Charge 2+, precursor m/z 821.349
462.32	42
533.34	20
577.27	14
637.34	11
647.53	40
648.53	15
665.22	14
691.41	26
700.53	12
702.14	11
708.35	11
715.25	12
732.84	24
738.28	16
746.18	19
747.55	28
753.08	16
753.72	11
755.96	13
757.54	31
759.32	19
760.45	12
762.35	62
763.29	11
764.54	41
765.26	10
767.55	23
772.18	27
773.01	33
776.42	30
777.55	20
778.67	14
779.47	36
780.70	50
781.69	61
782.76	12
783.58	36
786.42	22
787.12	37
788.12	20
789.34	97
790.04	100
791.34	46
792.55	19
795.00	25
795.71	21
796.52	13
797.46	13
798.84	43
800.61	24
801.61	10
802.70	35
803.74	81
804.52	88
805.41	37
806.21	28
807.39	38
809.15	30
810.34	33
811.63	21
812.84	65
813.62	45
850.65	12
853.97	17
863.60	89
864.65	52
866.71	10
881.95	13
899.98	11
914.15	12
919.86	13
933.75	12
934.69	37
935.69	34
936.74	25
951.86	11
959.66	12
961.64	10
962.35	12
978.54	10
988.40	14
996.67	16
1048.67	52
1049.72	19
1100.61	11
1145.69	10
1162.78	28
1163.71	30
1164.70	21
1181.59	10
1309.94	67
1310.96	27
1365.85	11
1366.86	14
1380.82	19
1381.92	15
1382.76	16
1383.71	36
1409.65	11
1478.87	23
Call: M[+15.9949]NAM[+15.9949]NNASENASDLK
Confidence in the match: near certain, 99%
Elemental formula: C62H104N20O28S2
Monoisotopic mass: 1640.6770 Da
Cleavages seen: 9 of 14
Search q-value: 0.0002
Neutral mass: 1640.683 Da
Stretches of unproven order: M1-N2, A3-M4, A11-D13, L14-K15
Fragment ions: 533.34: y5, 647.53: y6 +N, 776.42: y7 +E, 863.60: y8 +S, 934.69: y9 +A, 1048.67: y10 +N, 1162.78: y11 +N, 1380.82: y13 +AM[+15.9949], 708.35: b6, 779.47: b7 +A, 1382.76: b13, 1145.69: y11-17, 577.27: b5-17, 691.41: b6-17, 462.32: y4 or b4-18, 648.53: y6 isotope, 777.55: y7 isotope, 864.65: y8 isotope, 1049.72: y10 isotope, 1381.92: y13 isotope

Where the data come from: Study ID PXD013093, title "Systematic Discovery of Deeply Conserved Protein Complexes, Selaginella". Organism(s): Selaginella moellendorffii. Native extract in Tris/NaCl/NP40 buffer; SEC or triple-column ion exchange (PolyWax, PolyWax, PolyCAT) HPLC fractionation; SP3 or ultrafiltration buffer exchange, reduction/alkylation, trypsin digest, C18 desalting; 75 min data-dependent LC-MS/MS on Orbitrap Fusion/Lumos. Digestion protease: trypsin. Spectra from Orbitrap Fusion Lumos. Fragment masses are of low resolution, good to about 0.5 m/z.